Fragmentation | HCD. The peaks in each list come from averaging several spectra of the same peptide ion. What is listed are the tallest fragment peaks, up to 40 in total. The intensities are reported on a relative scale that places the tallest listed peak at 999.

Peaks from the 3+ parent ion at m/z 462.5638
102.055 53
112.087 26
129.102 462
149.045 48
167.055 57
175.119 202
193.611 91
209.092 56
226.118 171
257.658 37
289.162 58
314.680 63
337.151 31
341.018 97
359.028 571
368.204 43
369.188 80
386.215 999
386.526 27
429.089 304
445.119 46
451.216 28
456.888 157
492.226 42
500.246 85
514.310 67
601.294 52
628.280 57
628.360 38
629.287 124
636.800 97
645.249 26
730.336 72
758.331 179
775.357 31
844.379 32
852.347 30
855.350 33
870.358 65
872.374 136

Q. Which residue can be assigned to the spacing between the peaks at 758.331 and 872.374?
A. Taking the difference yields 114.043, in agreement with asparagine (N), residue mass 114.043.

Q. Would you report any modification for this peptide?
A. Modifications to report: none.

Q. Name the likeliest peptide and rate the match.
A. IDRDEENKPNR
Chance of being right: 99%
Next best: n/a

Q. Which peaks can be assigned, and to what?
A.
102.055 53 E immonium
112.087 26 R-NH3 immonium
129.102 462 n/a
149.045 48 n/a
167.055 57 n/a
175.119 202 y1
193.611 91 y3 2+
209.092 56 n/a
226.118 171 n/a
257.658 37 y4 2+
289.162 58 y2
314.680 63 y5 2+
337.151 31 n/a
341.018 97 n/a
359.028 571 n/a
368.204 43 y3-H2O
369.188 80 y3-NH3
386.215 999 y3
386.526 27 y9 3+
429.089 304 n/a
445.119 46 n/a
451.216 28 n/a
456.888 157 prec-NH3 3+
492.226 42 b8-NH3 2+
500.246 85 b4
514.310 67 y4
601.294 52 a5
628.280 57 y10-NH3 2+
628.360 38 n/a
629.287 124 b5
636.800 97 y10 2+
645.249 26 n/a
730.336 72 a6
758.331 179 b6
775.357 31 n/a
844.379 32 a7
852.347 30 n/a
855.350 33 b7-NH3
870.358 65 n/a
872.374 136 b7